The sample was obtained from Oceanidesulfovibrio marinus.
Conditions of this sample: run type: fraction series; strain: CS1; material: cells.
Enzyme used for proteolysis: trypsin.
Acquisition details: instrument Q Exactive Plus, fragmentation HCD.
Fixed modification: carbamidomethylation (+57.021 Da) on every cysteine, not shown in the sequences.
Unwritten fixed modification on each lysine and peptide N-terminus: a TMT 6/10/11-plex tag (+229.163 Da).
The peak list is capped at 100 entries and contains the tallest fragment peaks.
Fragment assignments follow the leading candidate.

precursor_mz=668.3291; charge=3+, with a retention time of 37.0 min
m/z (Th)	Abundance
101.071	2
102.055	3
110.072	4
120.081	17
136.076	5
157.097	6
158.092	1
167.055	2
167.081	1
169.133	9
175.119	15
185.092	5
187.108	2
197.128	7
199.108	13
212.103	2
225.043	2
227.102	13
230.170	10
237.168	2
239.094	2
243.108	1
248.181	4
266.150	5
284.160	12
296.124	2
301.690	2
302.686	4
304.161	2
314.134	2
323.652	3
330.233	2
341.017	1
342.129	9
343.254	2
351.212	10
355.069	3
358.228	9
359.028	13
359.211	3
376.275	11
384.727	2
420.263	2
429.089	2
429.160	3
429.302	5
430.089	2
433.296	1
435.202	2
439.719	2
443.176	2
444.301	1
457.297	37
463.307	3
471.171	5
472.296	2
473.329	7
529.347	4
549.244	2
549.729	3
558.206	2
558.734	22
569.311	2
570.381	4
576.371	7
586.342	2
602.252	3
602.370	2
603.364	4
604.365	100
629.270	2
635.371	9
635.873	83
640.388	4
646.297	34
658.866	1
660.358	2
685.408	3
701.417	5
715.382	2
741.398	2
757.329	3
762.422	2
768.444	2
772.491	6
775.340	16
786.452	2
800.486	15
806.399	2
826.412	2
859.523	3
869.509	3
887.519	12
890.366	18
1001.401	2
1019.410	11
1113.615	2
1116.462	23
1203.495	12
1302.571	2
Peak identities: y1 175.119, y2 304.161, y3 435.202, y4 549.244, y5 646.297, y5^2 323.652, y6 775.340, y7 890.366, y8 1019.410, y9 1116.462, y9^2 558.734, y10 1203.495, y10^2 602.252, y11 1302.571, b2 358.228, b3 457.297, b4 604.365, b5 701.417, b6 800.486, b7 887.519, b9 1113.615, y1-17 158.092, y5-17 629.270, y6-18 757.329, y8-18 1001.401, y9-18^2 549.729, b7-18 869.509, a2 330.233, a3 429.302, a4 576.371, a6 772.491, a7 859.523, int(SP-28) 157.097, int(SP-18) 167.081, int(PV-28) 169.133, int(SP) 185.092, int(VS) 187.108, int(PV) 197.128, int(PE-28) 199.108, int(PN) 212.103, int(PE) 227.102, int(PVS-18) 266.150, int(PVS) 284.160, int(SPE-18) 296.124, int(SPE) 314.134, int(PED) 342.129, int(SPED) 429.160, int(PEDE) 471.171, Imm-E 102.055, Imm-F 120.081, whole tag 230.170
Suggested sequence: GAVFPVSPEDEPNMER (very high, 99%)
Theoretical neutral mass: 2001.9669 Da
Mass error: -0.7 ppm
Explained intensity: 68%
Bonds covered: 14 of 15
Protein match: GTP cyclohydrolase 1 type 2 homolog (DQK91_07105, A0A6P1ZIW4)
Protein positions: 137-152